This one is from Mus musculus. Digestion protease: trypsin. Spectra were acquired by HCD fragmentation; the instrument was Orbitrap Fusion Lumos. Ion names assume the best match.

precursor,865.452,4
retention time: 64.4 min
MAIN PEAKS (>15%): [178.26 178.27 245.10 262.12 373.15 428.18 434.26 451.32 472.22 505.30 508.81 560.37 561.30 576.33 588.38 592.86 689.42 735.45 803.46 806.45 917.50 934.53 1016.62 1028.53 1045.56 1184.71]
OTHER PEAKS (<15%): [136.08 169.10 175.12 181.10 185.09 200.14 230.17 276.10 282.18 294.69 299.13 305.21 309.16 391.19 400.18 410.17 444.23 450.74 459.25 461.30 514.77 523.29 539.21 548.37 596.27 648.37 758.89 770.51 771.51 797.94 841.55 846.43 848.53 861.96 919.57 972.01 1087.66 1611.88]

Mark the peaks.
451.32 is y(1) | 588.38 is y(2) | 294.69 is y(2) 2+ | 735.45 is y(3) | 848.53 is y(4) | 919.57 is y(5) | 1016.62 is y(6) | 508.81 is y(6) 2+ | 1087.66 is y(7) | 1184.71 is y(8) | 592.86 is y(8) 2+ | 1611.88 is y(12) | 806.45 is y(12) 2+ | 972.01 is y(15) 2+ | 434.26 is b(1) | 505.30 is b(2) | 576.33 is b(3) | 689.42 is b(4) | 803.46 is b(5) | 917.50 is b(6) | 1045.56 is b(7) | 648.37 is y(9)-H2O 2+ | 861.96 is y(13)-H2O 2+ | 1028.53 is b(7)-NH3 | 169.10 is PA internal | 185.09 is PS internal | 245.10 is PM(ox) internal | 276.10 is M(ox)Q internal | 282.18 is PAL internal | 299.13 is PSN internal | 373.15 is QPM(ox) internal | 428.18 is EPSN internal | 472.22 is PM(ox)QV internal | 596.27 is PSNEPA internal | 305.21 is whole tag

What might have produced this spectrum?
(tmtpro)-EAALNNQPM(ox)QVMAEPSNEPAPALFHK(tmtpro) 0.95

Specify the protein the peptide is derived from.
Histone-lysine N-methyltransferase Smyd1 (Smyd1, P97443), residues 463 to 488.

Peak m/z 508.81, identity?
The annotation at m/z 508.81 is y(6) 2+, which stands for the last 6 residues (PALFHK), charge 2+.

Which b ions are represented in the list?
b1, b2, b3, b4, b5, b6 and b7.